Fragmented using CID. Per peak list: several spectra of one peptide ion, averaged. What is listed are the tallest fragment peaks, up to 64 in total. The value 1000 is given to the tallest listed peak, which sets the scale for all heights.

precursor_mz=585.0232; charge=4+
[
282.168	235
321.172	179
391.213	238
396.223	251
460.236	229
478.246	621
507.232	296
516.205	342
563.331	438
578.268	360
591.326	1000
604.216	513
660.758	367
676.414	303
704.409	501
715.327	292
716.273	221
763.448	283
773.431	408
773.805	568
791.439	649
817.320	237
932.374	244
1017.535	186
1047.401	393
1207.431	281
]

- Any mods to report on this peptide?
  Yes, specifically carbamidomethylation on C11, deamidation on N12 and carbamidomethylation on C14.

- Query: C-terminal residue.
  Lysine, symbol K.

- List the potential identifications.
  RPHSILSPEIC(cam)N(deam)GC(cam)HAADSSK, confident, 99%

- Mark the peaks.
    321.172 y3+
  391.213 b3+
  396.223 b7++
  460.236 b4-H2O+
  478.246 b4+
  507.232 y5+
  516.205 y14+++
  563.331 a5+
  578.268 y6+
  591.326 b5+
  604.216 y11++
  660.758 y12++
  676.414 a6+
  704.409 b6+
  715.327 y7+
  716.273 y13-H2O++
  763.448 a7+
  773.431 b7-H2O+
  773.805 y14++
  791.439 b7+
  817.320 y15++
  932.374 y9+
  1017.535 b9+
  1047.401 y10+
  1207.431 y11+